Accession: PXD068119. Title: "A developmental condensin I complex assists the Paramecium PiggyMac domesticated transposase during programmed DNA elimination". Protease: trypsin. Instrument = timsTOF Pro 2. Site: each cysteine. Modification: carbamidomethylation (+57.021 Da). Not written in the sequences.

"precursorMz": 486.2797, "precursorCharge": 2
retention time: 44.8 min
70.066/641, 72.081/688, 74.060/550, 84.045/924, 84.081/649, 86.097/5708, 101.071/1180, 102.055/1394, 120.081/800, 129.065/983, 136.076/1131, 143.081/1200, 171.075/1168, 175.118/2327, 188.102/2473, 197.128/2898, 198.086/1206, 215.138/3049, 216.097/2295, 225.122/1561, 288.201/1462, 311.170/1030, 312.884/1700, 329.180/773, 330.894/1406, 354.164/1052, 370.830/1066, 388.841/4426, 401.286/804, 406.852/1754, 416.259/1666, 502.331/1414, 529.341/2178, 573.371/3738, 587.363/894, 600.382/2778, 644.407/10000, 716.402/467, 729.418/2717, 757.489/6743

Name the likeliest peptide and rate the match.
ELEALQIR (98%)

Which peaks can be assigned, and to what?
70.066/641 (none), 72.081/688 (none), 74.060/550 (none), 84.045/924 (E-H2O immonium), 84.081/649 (none), 86.097/5708 (L/I immonium), 101.071/1180 (Q immonium), 102.055/1394 (a1), 120.081/800 (none), 129.065/983 (none), 136.076/1131 (none), 143.081/1200 (none), 171.075/1168 (none), 175.118/2327 (y1), 188.102/2473 (none), 197.128/2898 (none), 198.086/1206 (none), 215.138/3049 (a2), 216.097/2295 (none), 225.122/1561 (b2-H2O), 288.201/1462 (y2), 311.170/1030 (none), 312.884/1700 (none), 329.180/773 (none), 330.894/1406 (none), 354.164/1052 (b3-H2O), 370.830/1066 (none), 388.841/4426 (none), 401.286/804 (none), 406.852/1754 (none), 416.259/1666 (y3), 502.331/1414 (none), 529.341/2178 (y4), 573.371/3738 (none), 587.363/894 (none), 600.382/2778 (y5), 644.407/10000 (none), 716.402/467 (none), 729.418/2717 (y6), 757.489/6743 (none)

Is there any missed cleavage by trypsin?
Missed cleavages: none.

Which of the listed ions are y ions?
y1, y2, y3, y4, y5 and y6.